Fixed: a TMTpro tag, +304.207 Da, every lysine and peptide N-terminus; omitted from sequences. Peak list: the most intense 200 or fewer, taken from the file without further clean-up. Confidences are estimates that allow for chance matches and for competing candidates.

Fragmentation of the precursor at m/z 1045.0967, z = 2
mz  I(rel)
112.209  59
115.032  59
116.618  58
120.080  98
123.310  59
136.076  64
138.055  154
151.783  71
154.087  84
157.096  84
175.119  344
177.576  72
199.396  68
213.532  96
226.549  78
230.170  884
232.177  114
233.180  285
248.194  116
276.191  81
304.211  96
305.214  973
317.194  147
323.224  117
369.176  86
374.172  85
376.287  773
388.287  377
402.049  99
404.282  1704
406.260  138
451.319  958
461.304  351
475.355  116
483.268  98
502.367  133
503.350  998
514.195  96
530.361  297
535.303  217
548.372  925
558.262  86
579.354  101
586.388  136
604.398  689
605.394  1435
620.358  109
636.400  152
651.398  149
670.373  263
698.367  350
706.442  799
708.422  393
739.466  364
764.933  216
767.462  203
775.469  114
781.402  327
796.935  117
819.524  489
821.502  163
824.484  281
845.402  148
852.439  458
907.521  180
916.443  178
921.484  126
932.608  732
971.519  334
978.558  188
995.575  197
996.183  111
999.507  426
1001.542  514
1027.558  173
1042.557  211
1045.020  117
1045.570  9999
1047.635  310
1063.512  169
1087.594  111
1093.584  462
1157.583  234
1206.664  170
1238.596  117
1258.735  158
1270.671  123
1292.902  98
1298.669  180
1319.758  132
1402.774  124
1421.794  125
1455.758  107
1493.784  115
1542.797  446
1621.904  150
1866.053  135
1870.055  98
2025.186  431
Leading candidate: VVTYGM[Oxidation]AN[Deamidated]LLTGPK - 0.99
PTMs: oxidation on M6 and deamidation on N8
Elemental formula: C82[13C]14H159N17[15N]4O27S
Theoretical neutral mass: 2088.1786 Da
Error: +0.1 ppm
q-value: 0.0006
Organism: Mus musculus
Precursor neutral mass: 2088.179 Da
Peak labels:
m/z 451.319: y1
m/z 548.372: y2
m/z 605.394: y3
m/z 706.442: y4
m/z 819.524: y5
m/z 932.608: y6
m/z 1047.635: y7
m/z 404.282: b1
m/z 503.350: b2
m/z 604.398: b3
m/z 767.462: b4
m/z 824.484: b5
m/z 971.519: b6
m/z 1042.557: b7
m/z 1157.583: b8
m/z 1270.671: b9
m/z 530.361: y2-18
m/z 1258.735: y10-64
m/z 1421.794: y11-64
m/z 1621.904: y13-64
m/z 586.388: b3-18
m/z 907.521: b6-64
m/z 978.558: b7-64
m/z 1093.584: b8-64
m/z 1206.664: b9-64
m/z 1319.758: b10-64
m/z 376.287: a1
m/z 475.355: a2
m/z 739.466: a4
m/z 136.076: imm(Y)
m/z 305.214: tag ion

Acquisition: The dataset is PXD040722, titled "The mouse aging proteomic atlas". In terms of species, the sample is from Mus musculus. Sample conditions: strain: C57BL/6J; genotype: wild type; mixed in run: ages 6, 15, 24 and 30 months. Digestion enzyme: trypsin. Instrument: Orbitrap Fusion Lumos.